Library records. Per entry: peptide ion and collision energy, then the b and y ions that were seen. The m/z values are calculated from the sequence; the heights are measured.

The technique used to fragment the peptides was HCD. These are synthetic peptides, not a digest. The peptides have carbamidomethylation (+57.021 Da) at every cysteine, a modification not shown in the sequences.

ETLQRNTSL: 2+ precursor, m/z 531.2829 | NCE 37
718.384;1.00 (y6)
831.468;0.86 (y7)
590.326;0.58 (y5)
132.102;0.47 (y1)
219.134;0.42 (y2)
231.098;0.21 (b2)
742.384;0.15 (b6)
628.341;0.12 (b5)
932.516;0.12 (y8)
843.432;0.10 (b7)
930.464;0.07 (b8)
434.225;0.03 (y4)
320.182;0.02 (y3)
422.220;0.01 (b7(2+))

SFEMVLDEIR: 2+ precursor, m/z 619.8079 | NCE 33
645.357;1.00 (y5)
875.466;0.77 (y7)
235.108;0.75 (b2)
1004.508;0.74 (y8)
744.425;0.72 (y6)
364.150;0.61 (b3)
532.273;0.41 (y4)
288.203;0.27 (y2)
417.246;0.24 (y3)
175.119;0.16 (y1)
495.191;0.12 (b4)
594.259;0.04 (b5)
323.182;0.02 (y5(2+))

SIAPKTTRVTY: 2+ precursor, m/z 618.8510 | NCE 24
483.274;1.00 (y8(2+))
518.793;0.73 (y9(2+))
965.541;0.28 (y8)
201.123;0.17 (b2)
272.160;0.12 (b3)
528.314;0.11 (b10(2+))
740.394;0.10 (y6)
1036.579;0.09 (y9)
428.256;0.04 (b8(2+))
434.748;0.03 (y7(2+))
477.790;0.03 (b9(2+))
639.346;0.03 (y5)
868.489;0.03 (y7)
182.081;0.02 (y1)
283.129;0.02 (y2)
575.335;0.02 (y10(2+))
598.356;0.02 (b6)

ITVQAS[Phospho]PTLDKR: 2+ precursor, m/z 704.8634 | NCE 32
303.214;1.00 (y2)
729.425;0.94 (y6)
215.139;0.42 (b2)
175.119;0.31 (y1)
967.461;0.22 (y8)
418.241;0.20 (y3)
648.321;0.18 (y11(2+))
896.424;0.16 (y7)
597.798;0.14 (y10(2+))
442.266;0.10 (b4)
1194.588;0.09 (y10)
365.216;0.06 (y6(2+))
513.303;0.04 (b5)

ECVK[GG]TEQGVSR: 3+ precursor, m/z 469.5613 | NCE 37
418.241;1.00 (y4)
546.299;0.45 (y5)
262.151;0.43 (y2)
776.390;0.40 (y7)
175.119;0.30 (y1)
675.342;0.22 (y6)
290.081;0.13 (b2)
361.219;0.10 (y3)

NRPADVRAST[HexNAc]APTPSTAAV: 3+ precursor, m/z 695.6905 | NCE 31
948.974;1.00 (b17(2+))
770.889;0.85 (b13(2+))
554.268;0.60 (b5)
189.123;0.50 (y2)
913.456;0.48 (b16(2+))
984.493;0.39 (b18(2+))
862.932;0.26 (b15(2+))
118.086;0.15 (y1)
545.293;0.14 (y6)
271.151;0.09 (b2)
743.393;0.04 (y8)
484.257;0.03 (b9(2+))

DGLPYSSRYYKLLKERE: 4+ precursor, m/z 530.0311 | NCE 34
611.328;1.00 (y14(3+))
148.060;0.14 (y1)
786.431;0.13 (y12(2+))
867.962;0.11 (y13(2+))
578.977;0.10 (y13(3+))
561.299;0.08 (y4)
674.383;0.08 (y5)
787.467;0.07 (y6)
173.056;0.06 (b2)
394.237;0.05 (y6(2+))
524.623;0.04 (y12(3+))
286.140;0.03 (b3)
433.204;0.03 (y3)
562.307;0.03 (b14(3+))
605.321;0.03 (b15(3+))
621.348;0.03 (y9(2+))
304.162;0.02 (y2)
337.695;0.02 (y5(2+))
649.023;0.02 (y15(3+))
668.030;0.02 (y16(3+))
916.489;0.02 (y14(2+))
458.285;0.01 (y7(2+))

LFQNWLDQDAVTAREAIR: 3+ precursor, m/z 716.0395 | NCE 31
729.389;1.00 (y13(2+))
879.450;0.93 (y15(2+))
672.847;0.82 (y12(2+))
822.429;0.64 (y14(2+))
615.333;0.61 (y11(2+))
943.479;0.48 (y16(2+))
493.791;0.41 (y9(2+))
261.160;0.20 (b2)
175.119;0.14 (y1)
389.218;0.11 (b3)
551.304;0.09 (y10(2+))
1017.014;0.08 (y17(2+))
359.240;0.06 (y3)
503.261;0.06 (b4)
408.738;0.05 (y7(2+))
986.574;0.05 (y9)
689.341;0.04 (b5)

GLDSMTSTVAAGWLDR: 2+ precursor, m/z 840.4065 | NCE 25
788.405;1.00 (y7)
1176.601;0.66 (y11)
1075.553;0.53 (y10)
646.331;0.50 (y5)
717.368;0.45 (y6)
887.473;0.44 (y8)
988.521;0.35 (y9)
403.230;0.15 (y3)
373.172;0.14 (b4)
605.260;0.12 (b6)
1307.641;0.11 (y12)
286.140;0.10 (b3)
504.212;0.10 (b5)
589.309;0.10 (y4)
175.119;0.09 (y1)
290.146;0.09 (y2)
892.408;0.09 (b9)
692.292;0.06 (b7)
793.340;0.06 (b8)
963.445;0.06 (b10)
171.113;0.05 (b2)
1034.482;0.05 (b11)
1394.673;0.05 (y13)
1509.700;0.03 (y14)
1277.583;0.01 (b13)

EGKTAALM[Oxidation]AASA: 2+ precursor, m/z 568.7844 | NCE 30
177.087;1.00 (y2)
409.707;0.81 (b8(2+))
445.226;0.55 (b9(2+))
671.372;0.22 (b7)
818.408;0.22 (b8)
889.445;0.20 (b9)
558.288;0.17 (b6)
960.482;0.17 (b10)
248.124;0.16 (y3)
480.745;0.11 (b10(2+))
524.261;0.09 (b11(2+))

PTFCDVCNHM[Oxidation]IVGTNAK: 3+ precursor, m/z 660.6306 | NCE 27
891.392;1.00 (y15(2+))
941.916;0.73 (y16(2+))
817.858;0.57 (y14(2+))
199.108;0.36 (b2)
680.329;0.24 (y12(2+))
737.842;0.23 (y13(2+))
490.262;0.21 (y5)
702.414;0.21 (y7)
589.330;0.19 (y6)
639.739;0.19 (b10(2+))
566.221;0.18 (b9(2+))
630.795;0.13 (y11(2+))
147.113;0.10 (y1)
621.234;0.10 (b5)
849.450;0.10 (y8)
696.281;0.09 (b11(2+))
493.758;0.08 (y9(2+))
218.150;0.06 (y2)
550.779;0.06 (y10(2+))
881.871;0.06 (b15(2+))
332.193;0.05 (y3)
745.815;0.03 (b12(2+))
346.176;0.02 (b3)
433.241;0.02 (y4)
1100.552;0.02 (y10)
1260.582;0.02 (y11)

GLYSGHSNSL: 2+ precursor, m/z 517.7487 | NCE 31
864.385;1.00 (y8)
701.321;0.83 (y7)
171.113;0.45 (b2)
614.289;0.34 (y6)
132.102;0.26 (y1)
219.134;0.22 (y2)
702.321;0.22 (b7)
557.268;0.16 (y5)
903.396;0.16 (b9)
110.071;0.13 (imm. H)
432.696;0.13 (y8(2+))
615.289;0.11 (b6)
334.176;0.08 (b3)
816.363;0.08 (b8)
421.208;0.05 (b4)

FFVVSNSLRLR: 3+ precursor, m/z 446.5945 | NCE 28
522.320;1.00 (y9(2+))
472.785;0.39 (y8(2+))
595.854;0.23 (y10(2+))
295.144;0.13 (b2)
423.251;0.10 (y7(2+))
175.119;0.02 (y1)
394.213;0.01 (b3)